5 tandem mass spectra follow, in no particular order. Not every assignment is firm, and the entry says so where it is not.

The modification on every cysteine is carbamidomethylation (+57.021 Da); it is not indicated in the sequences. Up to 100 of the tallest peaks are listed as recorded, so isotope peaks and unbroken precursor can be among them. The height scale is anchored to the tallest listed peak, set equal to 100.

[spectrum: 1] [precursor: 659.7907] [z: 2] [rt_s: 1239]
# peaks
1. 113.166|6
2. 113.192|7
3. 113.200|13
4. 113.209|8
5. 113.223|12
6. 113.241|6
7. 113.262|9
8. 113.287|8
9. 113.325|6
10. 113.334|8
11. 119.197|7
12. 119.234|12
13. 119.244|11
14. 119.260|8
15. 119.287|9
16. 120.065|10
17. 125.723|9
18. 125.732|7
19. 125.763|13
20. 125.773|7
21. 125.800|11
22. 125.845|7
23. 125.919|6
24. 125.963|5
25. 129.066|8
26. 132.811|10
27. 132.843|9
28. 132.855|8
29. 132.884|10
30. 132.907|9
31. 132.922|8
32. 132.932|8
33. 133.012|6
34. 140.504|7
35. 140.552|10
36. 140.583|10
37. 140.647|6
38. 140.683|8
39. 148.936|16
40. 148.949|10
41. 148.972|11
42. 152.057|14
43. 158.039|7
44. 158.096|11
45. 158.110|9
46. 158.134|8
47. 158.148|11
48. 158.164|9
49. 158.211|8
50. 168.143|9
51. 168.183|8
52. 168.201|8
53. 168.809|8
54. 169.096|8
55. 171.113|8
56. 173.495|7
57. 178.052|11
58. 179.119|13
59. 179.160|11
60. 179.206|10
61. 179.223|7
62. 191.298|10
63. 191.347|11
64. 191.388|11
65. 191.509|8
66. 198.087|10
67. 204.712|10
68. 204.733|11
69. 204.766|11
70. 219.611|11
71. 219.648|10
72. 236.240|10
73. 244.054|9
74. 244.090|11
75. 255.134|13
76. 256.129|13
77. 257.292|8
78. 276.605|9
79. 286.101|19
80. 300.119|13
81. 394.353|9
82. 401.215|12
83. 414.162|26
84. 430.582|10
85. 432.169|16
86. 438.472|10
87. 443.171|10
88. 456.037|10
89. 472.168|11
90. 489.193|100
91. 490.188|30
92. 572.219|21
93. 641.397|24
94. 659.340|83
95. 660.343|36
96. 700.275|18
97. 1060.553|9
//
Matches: unidentified

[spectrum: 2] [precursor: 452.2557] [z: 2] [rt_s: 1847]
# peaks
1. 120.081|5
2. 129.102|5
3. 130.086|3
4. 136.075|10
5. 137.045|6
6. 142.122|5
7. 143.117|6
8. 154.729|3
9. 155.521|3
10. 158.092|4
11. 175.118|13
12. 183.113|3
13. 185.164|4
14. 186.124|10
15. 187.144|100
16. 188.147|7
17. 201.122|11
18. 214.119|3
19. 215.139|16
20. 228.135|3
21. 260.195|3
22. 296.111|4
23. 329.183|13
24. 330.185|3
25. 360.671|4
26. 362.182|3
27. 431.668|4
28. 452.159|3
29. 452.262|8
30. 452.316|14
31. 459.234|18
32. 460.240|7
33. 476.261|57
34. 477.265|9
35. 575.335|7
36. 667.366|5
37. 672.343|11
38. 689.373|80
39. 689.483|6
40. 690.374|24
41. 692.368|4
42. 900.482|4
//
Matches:
* TINVPGFR (0.80)
* none of these (0.20)
Labelled peaks:
y(1) 175.118
y(4) 476.261
y(5) 575.335
y(6) 689.373
b(2) 215.139
b(3) 329.183
y(1)-NH3 158.092
y(3)-NH3 362.182
y(4)-NH3 459.234
y(6)-NH3 672.343
a(2) 187.144
internal NV-CO 186.124
internal NV 214.119
internal IN 228.135
Imm-F 120.081
a(2) iso1 188.147
b(3) iso1 330.185
y(4)-NH3 iso1 460.240
y(4) iso1 477.265
y(6) iso1 690.374

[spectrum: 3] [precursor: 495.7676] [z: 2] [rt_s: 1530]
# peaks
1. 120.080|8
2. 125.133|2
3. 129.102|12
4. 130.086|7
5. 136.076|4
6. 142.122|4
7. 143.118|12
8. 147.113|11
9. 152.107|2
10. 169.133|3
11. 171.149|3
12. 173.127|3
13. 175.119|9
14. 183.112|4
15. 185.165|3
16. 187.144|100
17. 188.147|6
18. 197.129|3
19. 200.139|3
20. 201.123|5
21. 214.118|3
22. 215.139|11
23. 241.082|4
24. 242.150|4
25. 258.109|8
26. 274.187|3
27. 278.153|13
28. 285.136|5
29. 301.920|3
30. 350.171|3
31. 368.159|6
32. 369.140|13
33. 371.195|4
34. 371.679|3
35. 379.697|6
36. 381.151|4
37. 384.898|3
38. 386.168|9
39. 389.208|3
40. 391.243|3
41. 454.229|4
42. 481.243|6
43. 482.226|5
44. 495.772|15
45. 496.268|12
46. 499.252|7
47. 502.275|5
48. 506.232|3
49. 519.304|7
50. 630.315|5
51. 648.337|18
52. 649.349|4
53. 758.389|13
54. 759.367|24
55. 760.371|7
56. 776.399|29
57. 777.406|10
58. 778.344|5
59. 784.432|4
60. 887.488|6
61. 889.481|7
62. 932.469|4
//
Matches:
* TLQEQIMK (0.99)
Labelled peaks:
y(1) 147.113
y(2) 278.153
y(3) 391.243
y(4) 519.304
y(5) 648.337
y(6) 776.399
y(7) 889.481
b(2) 215.139
y(1)-H2O 129.102
y(1)-NH3 130.086
y(4)-NH3 502.275
y(6)-H2O 758.389
y(6)-NH3 759.367
y(6)-H2O++ 379.697
b(2)-H2O 197.129
b(4)-H2O 454.229
a(2) 187.144
internal LQ 242.150
internal QE 258.109
internal QEQ-H2O 368.159
internal LQE 371.195
internal QEQ 386.168
internal LQEQ 499.252
a(2) iso1 188.147
y(6)-NH3 iso1 760.371
y(6) iso1 777.406

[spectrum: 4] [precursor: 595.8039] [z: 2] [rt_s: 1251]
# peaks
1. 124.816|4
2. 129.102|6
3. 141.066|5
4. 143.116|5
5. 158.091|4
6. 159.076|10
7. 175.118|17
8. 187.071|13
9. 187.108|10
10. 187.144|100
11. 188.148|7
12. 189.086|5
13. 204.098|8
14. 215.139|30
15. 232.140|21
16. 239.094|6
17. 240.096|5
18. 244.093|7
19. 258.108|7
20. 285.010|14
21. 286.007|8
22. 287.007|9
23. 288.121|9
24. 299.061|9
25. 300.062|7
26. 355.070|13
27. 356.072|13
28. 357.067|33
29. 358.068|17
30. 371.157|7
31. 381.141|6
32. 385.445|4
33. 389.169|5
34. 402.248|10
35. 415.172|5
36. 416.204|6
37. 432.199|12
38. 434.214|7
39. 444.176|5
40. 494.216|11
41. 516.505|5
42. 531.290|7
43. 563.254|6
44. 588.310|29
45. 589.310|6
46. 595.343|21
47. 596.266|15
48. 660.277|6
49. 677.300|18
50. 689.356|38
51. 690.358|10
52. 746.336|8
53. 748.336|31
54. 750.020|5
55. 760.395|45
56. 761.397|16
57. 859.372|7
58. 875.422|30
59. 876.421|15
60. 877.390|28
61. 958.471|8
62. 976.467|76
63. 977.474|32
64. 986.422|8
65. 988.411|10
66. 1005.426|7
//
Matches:
* TLTDATGEVQR (0.99)
Labelled peaks:
y(1) 175.118
y(3) 402.248
y(4) 531.290
y(5) 588.310
y(6) 689.356
y(7) 760.395
y(8) 875.422
y(9) 976.467
b(2) 215.139
y(1)-NH3 158.091
a(2) 187.144
internal TG-H2O 141.066
internal TG 159.076
internal DA 187.071
internal TDA 288.121
internal TDAT 389.169
a(2) iso1 188.148
y(5) iso1 589.310
y(6) iso1 690.358
y(7) iso1 761.397
y(8) iso1 876.421
y(9) iso1 977.474

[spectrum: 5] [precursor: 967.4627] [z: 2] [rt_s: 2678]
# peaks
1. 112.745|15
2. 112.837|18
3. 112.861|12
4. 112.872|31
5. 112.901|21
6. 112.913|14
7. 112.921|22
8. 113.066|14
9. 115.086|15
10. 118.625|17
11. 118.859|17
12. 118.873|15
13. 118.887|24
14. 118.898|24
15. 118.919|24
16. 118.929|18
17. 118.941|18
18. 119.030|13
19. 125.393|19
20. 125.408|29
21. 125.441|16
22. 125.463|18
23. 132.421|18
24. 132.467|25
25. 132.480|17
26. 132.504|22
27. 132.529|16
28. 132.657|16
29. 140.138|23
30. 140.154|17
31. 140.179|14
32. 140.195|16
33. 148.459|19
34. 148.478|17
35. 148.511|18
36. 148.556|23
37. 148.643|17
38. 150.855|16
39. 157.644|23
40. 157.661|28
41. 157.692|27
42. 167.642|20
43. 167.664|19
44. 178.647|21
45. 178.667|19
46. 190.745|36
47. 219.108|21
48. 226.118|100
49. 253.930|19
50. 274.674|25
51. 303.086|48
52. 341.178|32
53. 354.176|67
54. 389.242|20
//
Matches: unassigned

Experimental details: Enzyme: trypsin. Instrument and fragmentation method: Q Exactive HF, HCD.